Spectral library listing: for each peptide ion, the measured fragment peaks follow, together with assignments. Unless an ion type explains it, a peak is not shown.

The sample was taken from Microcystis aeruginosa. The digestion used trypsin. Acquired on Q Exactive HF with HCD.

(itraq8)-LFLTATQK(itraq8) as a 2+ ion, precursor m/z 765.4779
305.209 36 tag ion,
390.299 22 a1,
418.294 100 b1,
451.316 36 y1,
537.368 15 a2,
562.354 6 y2-NH3,
565.364 38 b2,
579.376 5 y2,
650.456 5 a3,
678.447 22 b3,
680.424 10 y3,
751.461 8 y4,
761.483 10 b4-H2O,
779.495 10 b4,
832.516 5 b5-H2O,
850.536 6 b5,
852.511 12 y5,
933.571 6 b6-H2O,
951.577 4 b6,
965.587 6 y6,
1112.647 12 y7
Confidence in the match: almost certain

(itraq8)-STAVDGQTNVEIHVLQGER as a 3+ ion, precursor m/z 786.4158
101.071 24 immonium Q,
110.071 88 immonium H,
158.091 17 y1-NH3,
175.118 100 y1,
305.209 32 tag ion,
361.182 18 y3,
392.240 20 b1,
419.727 21 y7^2,
489.240 17 y4,
493.287 17 b2,
564.323 60 b3,
602.322 45 y5,
663.391 41 b4,
701.393 43 y6,
778.420 44 b5,
835.438 25 b6,
838.445 52 y7,
951.527 27 y8,
963.487 28 b7,
1080.572 41 y9,
1179.628 22 y10
Confidence in the match: almost certain

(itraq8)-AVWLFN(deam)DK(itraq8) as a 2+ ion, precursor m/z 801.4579
159.091 16 immonium W,
305.208 24 tag ion,
348.250 7 a1,
376.246 100 b1,
447.319 14 a2,
451.314 45 y1,
475.314 51 b2,
566.342 16 y2,
633.398 10 a3,
661.396 17 b3,
681.369 7 y3,
774.480 15 b4,
828.438 9 y4,
941.523 6 y5,
1036.560 5 b6,
1127.592 6 y6,
1151.588 5 b7
Confidence in the match: almost certain